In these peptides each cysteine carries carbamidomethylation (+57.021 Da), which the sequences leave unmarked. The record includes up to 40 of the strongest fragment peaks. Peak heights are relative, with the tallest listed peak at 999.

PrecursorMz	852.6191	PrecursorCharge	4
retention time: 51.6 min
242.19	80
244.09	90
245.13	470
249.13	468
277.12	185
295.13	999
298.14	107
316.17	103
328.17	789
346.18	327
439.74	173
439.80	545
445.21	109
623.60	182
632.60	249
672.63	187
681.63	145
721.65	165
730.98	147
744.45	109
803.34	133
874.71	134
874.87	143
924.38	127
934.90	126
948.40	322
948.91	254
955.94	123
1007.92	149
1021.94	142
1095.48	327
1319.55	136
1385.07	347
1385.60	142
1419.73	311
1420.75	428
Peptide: FPAESDKDALEDHMDGHFFFSTQDPFTFE (prob. 90%)
Monoisotopic mass: 3406.4401 Da
Precursor error: +2.1 ppm
Intensity explained: 48%
Bond coverage: 7 of 28
Protein's organism: Homo sapiens
Measured neutral mass: 3406.447 Da
Order not shown by the fragments: F1-P2, S5-H17, F20-T27, F28-E29
Annotation: b2 = 245.13, y2-H2O = 277.12, y2 = 295.13, int PAE = 298.14, b3 = 316.17, int PFT-H2O = 328.17, int PFT = 346.18, b4 = 445.21, b17 3+ = 632.60, b18 3+ = 681.63, b17 2+ = 948.40, b18 2+ = 1021.94, b19 2+ = 1095.48

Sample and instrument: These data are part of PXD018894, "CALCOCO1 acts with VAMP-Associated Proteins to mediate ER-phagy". The biological material was derived from Homo sapiens. Sample conditions: strain: Flp-In T-REx HEK293; material: cell lysate; genotype: stable expression of EGFP-CALCOCO1; treatment: bait: EGFP-CALCOCO1; extract: GFP immunoprecipitate. The digestion used trypsin. Measured on Q Exactive (HCD).